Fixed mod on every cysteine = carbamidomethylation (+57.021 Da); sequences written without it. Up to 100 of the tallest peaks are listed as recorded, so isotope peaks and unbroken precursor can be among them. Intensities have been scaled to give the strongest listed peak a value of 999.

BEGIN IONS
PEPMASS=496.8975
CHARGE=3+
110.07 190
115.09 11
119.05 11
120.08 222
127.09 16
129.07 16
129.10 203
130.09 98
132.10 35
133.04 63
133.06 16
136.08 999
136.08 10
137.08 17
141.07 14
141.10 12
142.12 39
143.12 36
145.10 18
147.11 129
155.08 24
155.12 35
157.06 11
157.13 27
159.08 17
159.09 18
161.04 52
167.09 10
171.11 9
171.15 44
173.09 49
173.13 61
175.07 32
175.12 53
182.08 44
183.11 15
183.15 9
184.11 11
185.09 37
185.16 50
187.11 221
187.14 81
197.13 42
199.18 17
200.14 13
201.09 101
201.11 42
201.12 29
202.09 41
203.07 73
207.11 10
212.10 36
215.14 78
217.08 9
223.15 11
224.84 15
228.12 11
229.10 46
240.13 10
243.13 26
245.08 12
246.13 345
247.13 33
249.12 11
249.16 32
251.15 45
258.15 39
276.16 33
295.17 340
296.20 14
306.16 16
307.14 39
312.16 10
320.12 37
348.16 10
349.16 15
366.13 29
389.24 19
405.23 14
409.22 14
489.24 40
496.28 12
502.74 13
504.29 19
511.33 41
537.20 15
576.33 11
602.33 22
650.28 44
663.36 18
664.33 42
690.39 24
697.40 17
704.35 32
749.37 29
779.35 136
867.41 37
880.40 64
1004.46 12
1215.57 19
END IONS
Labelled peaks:
- y(1), 147.11
- y(2), 276.16
- y(3), 389.24
- y(6), 704.35
- y(7), 867.41
- y(8), 1004.46
- y(8)^2, 502.74
- y(10), 1215.57
- y(1)-H2O, 129.10
- y(1)-NH3, 130.09
- y(2)-H2O, 258.15
- a(1), 133.04
- a(2), 246.13
- internal-PNH, 349.16
- imm(H), 110.07
- imm(Y), 136.08
- imm(Y) 13C, 137.08
- a(2) 13C, 247.13
Match: CIPNHYAEDLEK, probability 90%
Modifications: only the fixed ones; Elemental formula: C64H97N17O22S; Calculated mass: 1487.6715 Da; Error: -0.5 ppm; Protein match: Hypoxanthine-guanine phosphoribosyltransferase (Hprt1, P00493); Species: Mus musculus; Neutral mass: 1487.671 Da; Specificity: one end was not made by the enzyme; Stretches of unproven order: C1-I2, P3-N4, A7-D9

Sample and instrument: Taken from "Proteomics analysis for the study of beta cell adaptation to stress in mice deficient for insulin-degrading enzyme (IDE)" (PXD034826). Species of origin: Mus musculus. Digestion enzyme: trypsin. Acquired on timsTOF. The software merged each recognised isotope cluster into one peak at charge 1.